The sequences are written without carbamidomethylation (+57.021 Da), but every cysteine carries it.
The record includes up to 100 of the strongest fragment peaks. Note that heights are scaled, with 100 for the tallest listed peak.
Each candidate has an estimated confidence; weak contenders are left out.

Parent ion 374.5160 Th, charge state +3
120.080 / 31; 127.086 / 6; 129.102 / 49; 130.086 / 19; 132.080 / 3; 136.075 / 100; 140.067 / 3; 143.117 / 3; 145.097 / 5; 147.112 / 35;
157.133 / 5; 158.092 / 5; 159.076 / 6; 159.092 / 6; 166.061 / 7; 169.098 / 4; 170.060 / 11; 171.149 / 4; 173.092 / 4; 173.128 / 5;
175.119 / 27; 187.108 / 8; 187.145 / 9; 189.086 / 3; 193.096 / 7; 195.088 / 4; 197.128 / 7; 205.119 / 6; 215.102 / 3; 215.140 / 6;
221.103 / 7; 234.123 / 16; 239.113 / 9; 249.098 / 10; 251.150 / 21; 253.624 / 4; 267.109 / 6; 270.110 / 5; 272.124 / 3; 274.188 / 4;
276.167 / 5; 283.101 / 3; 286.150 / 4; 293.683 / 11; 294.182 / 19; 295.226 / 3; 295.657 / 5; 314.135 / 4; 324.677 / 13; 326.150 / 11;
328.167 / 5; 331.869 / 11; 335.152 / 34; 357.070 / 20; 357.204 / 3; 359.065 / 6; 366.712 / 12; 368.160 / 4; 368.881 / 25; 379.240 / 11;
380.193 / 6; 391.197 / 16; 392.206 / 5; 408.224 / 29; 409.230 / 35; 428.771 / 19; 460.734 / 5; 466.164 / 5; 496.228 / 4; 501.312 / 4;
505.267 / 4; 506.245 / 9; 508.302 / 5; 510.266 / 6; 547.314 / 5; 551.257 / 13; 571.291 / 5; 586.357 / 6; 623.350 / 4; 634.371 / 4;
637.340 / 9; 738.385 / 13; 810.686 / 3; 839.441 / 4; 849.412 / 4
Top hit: IHENGYNFK
How sure: confident, 99%
Formula: C51H72N14O15
Theoretical neutral mass: 1120.5302 Da
Cleavages seen: 6 of 8
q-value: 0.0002
Fragment assignments: 120.080 imm. F, 129.102 y1-H2O, 130.086 y1-NH3, 136.075 imm. Y, 147.112 y1, 251.150 b2, 286.150 y4^2, 294.182 y2, 380.193 b3, 391.197 y3-NH3, 408.224 y3, 551.257 b5, 571.291 y4

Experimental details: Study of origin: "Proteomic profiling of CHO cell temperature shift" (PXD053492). The sample under study is from Cricetulus griseus. Experimental condition: strain: CHO-K1 (monoclonal antibody producing); material: cells; medium: SFM-II; treatment: 37 °C (no shift). Digestion: trypsin. Spectra from Orbitrap Eclipse, fragmentation method HCD.